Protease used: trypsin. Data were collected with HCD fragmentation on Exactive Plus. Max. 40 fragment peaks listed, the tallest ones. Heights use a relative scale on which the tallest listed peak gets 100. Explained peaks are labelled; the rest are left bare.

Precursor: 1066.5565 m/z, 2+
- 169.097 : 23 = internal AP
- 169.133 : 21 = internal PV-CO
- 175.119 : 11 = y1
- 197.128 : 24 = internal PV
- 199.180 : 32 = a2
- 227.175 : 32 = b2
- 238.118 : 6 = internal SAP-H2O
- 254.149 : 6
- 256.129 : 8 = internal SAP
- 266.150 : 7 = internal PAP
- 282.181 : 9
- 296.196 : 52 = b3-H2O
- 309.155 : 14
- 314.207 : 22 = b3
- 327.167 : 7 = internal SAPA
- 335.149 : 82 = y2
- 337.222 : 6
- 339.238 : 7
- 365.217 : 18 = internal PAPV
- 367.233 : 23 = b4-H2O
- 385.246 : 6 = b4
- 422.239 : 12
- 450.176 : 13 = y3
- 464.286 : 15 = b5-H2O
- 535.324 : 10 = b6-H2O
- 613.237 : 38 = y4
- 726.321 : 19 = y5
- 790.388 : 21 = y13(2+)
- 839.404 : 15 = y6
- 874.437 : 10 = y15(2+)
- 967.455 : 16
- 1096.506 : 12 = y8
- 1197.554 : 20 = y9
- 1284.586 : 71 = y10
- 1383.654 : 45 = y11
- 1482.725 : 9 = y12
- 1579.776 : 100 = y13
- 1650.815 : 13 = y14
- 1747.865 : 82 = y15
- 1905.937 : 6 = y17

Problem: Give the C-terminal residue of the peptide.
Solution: Arginine, written R.

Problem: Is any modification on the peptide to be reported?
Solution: Yes. Modification(s): carbamidomethylation on C18.

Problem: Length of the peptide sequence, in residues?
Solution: 19 residues in total.

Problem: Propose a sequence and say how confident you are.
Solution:
* LLSAPAPVVSTEQLIYDC(cam)R: 0.99

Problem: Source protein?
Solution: Methanol:corrinoid methyltransferase (Moth_1209, Q2RJ66), residues 323 to 341; the same sequence is also encoded elsewhere (other genes: 1).

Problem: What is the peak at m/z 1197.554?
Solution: The m/z 1197.554 peak is y9, meaning the last 9 residues (TEQLIYDCR), charge 1+.

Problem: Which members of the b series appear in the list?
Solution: b2, b3 and b4.